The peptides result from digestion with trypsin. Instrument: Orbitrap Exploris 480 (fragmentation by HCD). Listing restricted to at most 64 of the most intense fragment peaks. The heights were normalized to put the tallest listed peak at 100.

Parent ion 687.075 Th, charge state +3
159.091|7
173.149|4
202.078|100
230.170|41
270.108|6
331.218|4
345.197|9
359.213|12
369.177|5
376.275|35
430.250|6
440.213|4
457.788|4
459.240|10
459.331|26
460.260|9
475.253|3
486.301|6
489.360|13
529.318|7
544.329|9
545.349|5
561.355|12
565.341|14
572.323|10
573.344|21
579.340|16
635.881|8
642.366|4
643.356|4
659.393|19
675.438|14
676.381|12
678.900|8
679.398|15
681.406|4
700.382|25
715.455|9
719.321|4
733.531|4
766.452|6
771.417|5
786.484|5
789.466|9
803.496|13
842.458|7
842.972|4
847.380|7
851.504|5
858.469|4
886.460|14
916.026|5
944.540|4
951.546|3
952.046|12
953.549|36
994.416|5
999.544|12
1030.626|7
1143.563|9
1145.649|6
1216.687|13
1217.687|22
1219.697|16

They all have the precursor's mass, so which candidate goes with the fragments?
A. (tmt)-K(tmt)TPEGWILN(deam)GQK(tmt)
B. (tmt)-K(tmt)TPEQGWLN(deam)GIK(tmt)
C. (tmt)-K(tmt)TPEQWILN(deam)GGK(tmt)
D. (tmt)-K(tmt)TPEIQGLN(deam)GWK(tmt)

Which one? A, (tmt)-K(tmt)TPEGWILN(deam)GQK(tmt). Matched b and y ions stand at 9 for A, 4 for B, 3 for C and 3 for D.

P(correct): 99%
Explained peaks: 159.091 W immonium, 230.170 cleaved tag, 376.275 y1, 457.788 b4++, 486.301 b5++, 544.329 y3-NH3, 561.355 y3, 579.340 b6++, 635.881 b7++, 676.381 y4, 681.406 precursor-NH3+++, 789.466 y5, 1145.649 y8